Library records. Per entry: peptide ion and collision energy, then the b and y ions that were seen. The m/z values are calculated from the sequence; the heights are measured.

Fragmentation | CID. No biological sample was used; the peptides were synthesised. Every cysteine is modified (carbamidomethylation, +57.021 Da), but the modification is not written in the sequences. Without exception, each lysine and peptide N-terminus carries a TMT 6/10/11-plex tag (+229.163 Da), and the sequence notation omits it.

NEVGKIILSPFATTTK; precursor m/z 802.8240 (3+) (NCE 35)
344.21 <6> <b1>
375.73 <3> <y5 2+>
376.28 <27> <y1>
473.26 <17> <b2>
477.32 <12> <y2>
493.81 <27> <b5 2+>
497.79 <5> <y7 2+>
541.31 <4> <y8 2+>
550.35 <57> <b6 2+>
572.32 <15> <b3>
578.37 <19> <y3>
597.85 <2> <y9 2+>
606.89 <63> <b7 2+>
629.35 <3> <b4>
654.39 <4> <y10 2+>
663.43 <100> <b8 2+>
679.42 <29> <y4>
706.95 <82> <b9 2+>
710.93 <4> <y11 2+>
750.46 <34> <y5>
755.47 <7> <b10 2+>
829.01 <26> <b11 2+>
864.53 <27> <b12 2+>
889.56 <5> <y12 2+>
897.52 <11> <y6>
915.05 <13> <b13 2+>
918.07 <12> <y13 2+>
965.57 <7> <b14 2+>
967.61 <10> <y14 2+>
986.60 <5> <b5>
994.58 <71> <y7>
1016.10 <7> <b15 2+>
1032.13 <14> <y15 2+>
1081.61 <39> <y8>
1099.69 <7> <b6>
1194.69 <19> <y9>
1212.77 <6> <b7>
1307.78 <6> <y10>
1325.86 <5> <b8>
1412.89 <6> <b9>
1420.86 <2> <y11>

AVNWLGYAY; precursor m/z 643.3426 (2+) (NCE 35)
253.12 <41> <y2>
400.28 <6> <b2>
416.18 <6> <y3>
473.20 <18> <y4>
514.32 <6> <b3>
586.29 <12> <y5>
700.40 <18> <b4>
813.48 <41> <b5>
870.50 <47> <b6>
1033.57 <100> <b7>
1104.60 <12> <b8>

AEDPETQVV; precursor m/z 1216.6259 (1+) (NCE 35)
430.25 <9> <b2>
545.28 <100> <b3>
642.33 <1> <b4>
672.36 <6> <y6>
771.37 <16> <b5>
872.42 <10> <b6>
1000.48 <42> <b7>
1099.55 <74> <b8>